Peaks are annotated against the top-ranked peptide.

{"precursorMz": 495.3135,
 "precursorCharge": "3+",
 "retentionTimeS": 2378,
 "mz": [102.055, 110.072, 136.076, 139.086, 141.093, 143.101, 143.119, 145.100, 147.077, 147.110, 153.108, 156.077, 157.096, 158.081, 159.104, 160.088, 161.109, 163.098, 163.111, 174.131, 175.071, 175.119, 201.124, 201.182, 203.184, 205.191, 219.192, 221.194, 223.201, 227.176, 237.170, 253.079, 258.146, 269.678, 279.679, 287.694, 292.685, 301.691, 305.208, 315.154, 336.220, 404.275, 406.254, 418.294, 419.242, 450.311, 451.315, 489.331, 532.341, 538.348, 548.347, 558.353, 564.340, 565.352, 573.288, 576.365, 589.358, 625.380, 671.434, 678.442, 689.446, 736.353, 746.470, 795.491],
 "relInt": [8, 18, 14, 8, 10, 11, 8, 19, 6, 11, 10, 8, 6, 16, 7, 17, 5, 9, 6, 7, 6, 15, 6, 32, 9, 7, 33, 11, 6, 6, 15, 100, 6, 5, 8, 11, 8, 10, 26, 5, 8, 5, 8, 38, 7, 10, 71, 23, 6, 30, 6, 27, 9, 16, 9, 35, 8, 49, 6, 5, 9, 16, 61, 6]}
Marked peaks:
451.32,y1 +K[+304.2054]
538.35,y2 +S
269.68,y2^2
625.38,y3 +S
795.49,y5 +GI
418.29,b1 +[+304.2054]-I
489.33,b2 +A
576.37,b3 +S
689.45,b4 +L
746.47,b5 +G
558.35,b3-18
671.43,b4-18
258.15,internal-SLG
Candidates:
  [+304.2054]-IASLGISSK[+304.2054] (confidence 0.99)
Modified residues: an iTRAQ 8-plex tag on the N-terminus and an iTRAQ 8-plex tag on K9 | Calculated monoisotopic mass: 1482.9231 Da | Share of listed intensity explained: 37% | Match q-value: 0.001 | From protein: FAD-binding FR-type domain-containing protein (C7M84_023163, A0A423U4M1) | Protein's organism: Penaeus vannamei | Residues the ladder does not order: none

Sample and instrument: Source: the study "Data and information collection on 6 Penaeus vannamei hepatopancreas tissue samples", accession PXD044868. Sample: Penaeus vannamei. Proteins were subjected to digestion with trypsin. Instrument of acquisition: Q Exactive HF.